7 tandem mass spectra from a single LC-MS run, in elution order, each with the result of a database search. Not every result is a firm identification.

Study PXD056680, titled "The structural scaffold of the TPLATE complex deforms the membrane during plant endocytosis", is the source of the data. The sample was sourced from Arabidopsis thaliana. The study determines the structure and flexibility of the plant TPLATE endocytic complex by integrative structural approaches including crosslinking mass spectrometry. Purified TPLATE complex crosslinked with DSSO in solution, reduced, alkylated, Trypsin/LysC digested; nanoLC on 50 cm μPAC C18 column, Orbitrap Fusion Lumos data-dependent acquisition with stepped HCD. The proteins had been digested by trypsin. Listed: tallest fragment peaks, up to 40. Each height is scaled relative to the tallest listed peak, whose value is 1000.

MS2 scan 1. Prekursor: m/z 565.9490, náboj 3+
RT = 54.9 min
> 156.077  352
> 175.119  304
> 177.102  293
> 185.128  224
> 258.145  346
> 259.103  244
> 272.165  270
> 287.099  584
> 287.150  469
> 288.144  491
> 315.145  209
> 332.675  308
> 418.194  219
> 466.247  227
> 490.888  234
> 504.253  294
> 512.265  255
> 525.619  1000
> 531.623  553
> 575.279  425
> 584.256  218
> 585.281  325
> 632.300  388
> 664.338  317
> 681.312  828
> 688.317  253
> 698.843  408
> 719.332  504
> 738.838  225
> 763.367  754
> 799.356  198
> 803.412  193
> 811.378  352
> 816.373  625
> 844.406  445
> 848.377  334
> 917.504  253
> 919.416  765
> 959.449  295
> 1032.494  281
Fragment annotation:
175.119: y(1) +R
575.279: y(5)
288.144: y(5)^2
632.300: y(6) +G
719.332: y(7) +S
848.377: y(8) +E
919.416: y(9) +A
1032.494: y(10) +I
585.281: y(11)^2 +H
698.843: y(13)^2 +NI
763.367: y(14)^2 +E
664.338: b(5)
332.675: b(5)^2
272.165: a(2)
Proposed sequence: [+57.0215]-LENIHIAESGPSESR 80% / something else 20%

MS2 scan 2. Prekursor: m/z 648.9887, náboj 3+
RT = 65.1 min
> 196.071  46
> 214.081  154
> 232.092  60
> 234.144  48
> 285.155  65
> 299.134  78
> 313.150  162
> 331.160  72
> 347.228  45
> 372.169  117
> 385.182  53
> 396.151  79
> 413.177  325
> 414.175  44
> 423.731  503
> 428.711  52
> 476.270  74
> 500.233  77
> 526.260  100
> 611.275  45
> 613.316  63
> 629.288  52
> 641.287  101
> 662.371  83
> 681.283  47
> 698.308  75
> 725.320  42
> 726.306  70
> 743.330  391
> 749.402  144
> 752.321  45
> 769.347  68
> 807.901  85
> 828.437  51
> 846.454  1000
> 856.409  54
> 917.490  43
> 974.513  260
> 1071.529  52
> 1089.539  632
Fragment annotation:
234.144: y(2) +SK
347.228: y(3) +L
476.270: y(4) +E
662.371: y(6) +SV
749.402: y(7) +S
846.454: y(8) +P
423.731: y(8)^2
917.490: y(9) +A
974.513: y(10) +G
1089.539: y(11) +D
807.901: y(16)^2
232.092: b(2) +[+57.0215]-SS
331.160: b(3) +V
629.288: b(6) +PSN
743.330: b(7) +N
856.409: b(8) +I
828.437: y(8)-H2O
1071.529: y(11)-H2O
214.081: b(2)-H2O
313.150: b(3)-H2O
611.275: b(6)-H2O
725.320: b(7)-H2O
726.306: b(7)-NH3
299.134: PSN internal
413.177: PSNN internal
500.233: PSSVE internal
526.260: PSNNI internal
613.316: PSSVEL internal
641.287: PSNNID internal
Proposed sequence: [+57.0215]-SSVPSNNIDGAPSSVELSK 70% / something else 30%

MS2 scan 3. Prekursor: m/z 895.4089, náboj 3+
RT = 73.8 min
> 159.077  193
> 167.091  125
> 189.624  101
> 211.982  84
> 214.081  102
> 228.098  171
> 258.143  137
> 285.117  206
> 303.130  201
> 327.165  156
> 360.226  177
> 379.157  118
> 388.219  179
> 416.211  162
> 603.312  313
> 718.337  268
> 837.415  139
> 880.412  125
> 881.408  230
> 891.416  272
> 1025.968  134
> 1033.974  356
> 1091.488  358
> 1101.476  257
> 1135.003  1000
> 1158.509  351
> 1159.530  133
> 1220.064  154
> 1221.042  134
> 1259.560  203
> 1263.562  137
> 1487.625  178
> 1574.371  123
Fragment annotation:
360.226: y(3) +NVK
603.312: y(6) +AGD
718.337: y(7) +D
881.408: y(8) +Y
1101.476: y(10) +GY
1158.509: y(11) +G
1259.560: y(12) +T
1033.974: y(20)^2
1091.488: y(21)^2 +D
1135.003: y(22)^2 +S
1220.064: y(24)^2 +GL
1263.562: y(25)^2 +S
159.077: b(2) +AS
303.130: b(4) +SG
416.211: b(5) +L
228.098: b(3)-H2O
285.117: b(4)-H2O
388.219: a(5)
258.143: SGL internal
Proposed sequence: ASSGLSDGSAAH[+57.0215]VDLTGGYYDAGDNVK 60% / ASSGLSDGSAAHVD[+57.0215]LTGGYYDAGDNVK 5% / something else 35%
The doubt is over which residue is modified.

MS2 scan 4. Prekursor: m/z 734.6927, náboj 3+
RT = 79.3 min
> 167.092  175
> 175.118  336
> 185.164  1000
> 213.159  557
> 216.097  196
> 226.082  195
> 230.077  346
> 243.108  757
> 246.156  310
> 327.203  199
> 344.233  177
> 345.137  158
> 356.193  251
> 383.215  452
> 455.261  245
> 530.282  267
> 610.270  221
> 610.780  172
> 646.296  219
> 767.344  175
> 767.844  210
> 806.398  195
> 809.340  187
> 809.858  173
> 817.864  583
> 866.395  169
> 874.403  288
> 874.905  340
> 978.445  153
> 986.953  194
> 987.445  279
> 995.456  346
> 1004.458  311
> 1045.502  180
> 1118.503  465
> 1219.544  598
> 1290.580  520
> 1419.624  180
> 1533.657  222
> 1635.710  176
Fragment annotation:
175.118: y(1) +R
246.156: y(2) +A
383.215: y(3) +H
530.282: y(4) +F
806.398: y(6) +FE
1004.458: y(8) +S[-18.0106]E
1118.503: y(9) +N
1219.544: y(10) +T
610.270: y(10)^2
1290.580: y(11) +A
1419.624: y(12) +E
1533.657: y(13) +N
767.344: y(13)^2
817.864: y(14)^2 +T
874.403: y(15)^2 +L
995.456: y(17)^2 +NQ
213.159: b(2) +IV
327.203: b(3) +N
455.261: b(4) +Q
809.340: y(14)-NH3^2
986.953: y(17)-NH3^2
185.164: a(2)
216.097: TN internal
243.108: NQ internal
345.137: TNE internal
356.193: NQL internal
767.844: y(13)^2 M+1
874.905: y(15)^2 M+1
Proposed sequence: IVNQLTNEATNS[-18.0106]EFEFHAR 50% / IVNQLTNEATNSE[-18.0106]FEFHAR 35%
The doubt is over which residue is modified.

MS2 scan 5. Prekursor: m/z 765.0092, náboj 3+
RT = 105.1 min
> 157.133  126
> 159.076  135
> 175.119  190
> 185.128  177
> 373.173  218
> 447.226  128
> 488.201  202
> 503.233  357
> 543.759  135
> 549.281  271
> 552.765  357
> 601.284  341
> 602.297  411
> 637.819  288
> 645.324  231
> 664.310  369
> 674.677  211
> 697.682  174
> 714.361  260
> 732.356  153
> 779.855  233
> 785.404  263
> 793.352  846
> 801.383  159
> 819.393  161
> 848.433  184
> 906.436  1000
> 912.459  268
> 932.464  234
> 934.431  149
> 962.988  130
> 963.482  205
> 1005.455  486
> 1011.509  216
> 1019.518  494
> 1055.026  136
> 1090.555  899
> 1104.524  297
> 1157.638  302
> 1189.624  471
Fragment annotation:
373.173: y(3) +ED[-18.0106]K
488.201: y(4) +D
601.284: y(5) +L
714.361: y(6) +I
785.404: y(7) +A
932.464: y(8) +F
779.855: y(14)^2
Proposed sequence: GC[+57.0215]DAAFIGPNDDQFAILDED[-18.0106]K 25% / GC[+57.0215]DAAFIGPNDDQFAILD[-18.0106]EDK 10% / GC[+57.0215]DAAFIGPNDDQFAILDE[-18.0106]DK 10% / something else 55%
The doubt is over which residue is modified.

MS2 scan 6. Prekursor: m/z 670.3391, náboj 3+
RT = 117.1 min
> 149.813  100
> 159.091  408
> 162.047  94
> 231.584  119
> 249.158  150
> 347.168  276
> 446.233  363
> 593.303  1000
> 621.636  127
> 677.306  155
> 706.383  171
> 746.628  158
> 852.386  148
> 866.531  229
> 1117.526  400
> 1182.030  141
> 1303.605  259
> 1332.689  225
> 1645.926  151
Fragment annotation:
347.168: y(3) +GDR
446.233: y(4) +V
593.303: y(5) +F
706.383: y(6) +I
1332.689: y(11)
677.306: b(6)
1117.526: b(10)
1303.605: b(11) +W
159.091: W immonium
Proposed sequence: SSFAFHPTLEWIFVGDR 90%
Formula: C96H133N23O25
Monoisotopic mass: 2007.9843 Da
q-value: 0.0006

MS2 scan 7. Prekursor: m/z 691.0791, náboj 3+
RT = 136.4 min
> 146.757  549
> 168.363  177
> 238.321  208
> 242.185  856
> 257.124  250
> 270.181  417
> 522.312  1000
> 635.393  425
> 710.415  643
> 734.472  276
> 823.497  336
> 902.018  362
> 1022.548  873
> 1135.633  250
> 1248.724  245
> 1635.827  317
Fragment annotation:
522.312: y(4)
635.393: y(5) +L
734.472: y(6) +V
1022.548: y(9) +GC[+57.0215]A
1135.633: y(10) +I
1248.724: y(11) +L
270.181: b(2) +[+57.0215]-IV
710.415: b(6)
823.497: b(7) +I
242.185: a(2)
257.124: QQ internal
Proposed sequence: [+57.0215]-IVQQIAILIGC[+57.0215]AVLPHLR 40% / something else 60%